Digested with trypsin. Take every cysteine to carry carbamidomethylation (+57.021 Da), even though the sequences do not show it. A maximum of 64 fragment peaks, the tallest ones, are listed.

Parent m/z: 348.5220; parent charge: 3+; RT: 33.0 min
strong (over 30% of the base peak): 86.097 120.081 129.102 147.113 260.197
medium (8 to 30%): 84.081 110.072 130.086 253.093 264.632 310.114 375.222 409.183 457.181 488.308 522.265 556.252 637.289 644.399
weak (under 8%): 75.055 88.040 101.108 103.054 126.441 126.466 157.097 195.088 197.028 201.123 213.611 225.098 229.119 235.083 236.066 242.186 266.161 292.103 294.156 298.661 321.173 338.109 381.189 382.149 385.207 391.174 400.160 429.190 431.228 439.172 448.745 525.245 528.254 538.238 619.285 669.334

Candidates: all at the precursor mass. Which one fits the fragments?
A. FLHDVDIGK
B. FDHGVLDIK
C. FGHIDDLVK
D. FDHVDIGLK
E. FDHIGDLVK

The answer is B.

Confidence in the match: confident, 99%
Interpreted peaks: 84.081: imm(K-NH3), 86.097: imm(L/I), 88.040: imm(D), 101.108: imm(K), 110.072: imm(H), 120.081: imm(F), 129.102: y1-H2O+, 130.086: y1-NH3+, 147.113: y1+, 157.097: internal GV, 195.088: internal HG, 201.123: internal LD-CO, 225.098: internal DH-CO, 229.119: internal LD, 242.186: y2-H2O+, 253.093: internal DH, 260.197: y2+, 294.156: internal HGV, 310.114: internal DHG, 375.222: y3+, 382.149: b3-H2O+, 385.207: internal GVLD, 400.160: b3+, 409.183: internal DHGV, 429.190: a4+, 439.172: b4-H2O+, 448.745: y8++, 457.181: b4+, 488.308: y4+, 528.254: a5+, 538.238: b5-H2O+, 556.252: b5+, 644.399: y6+, 669.334: b6+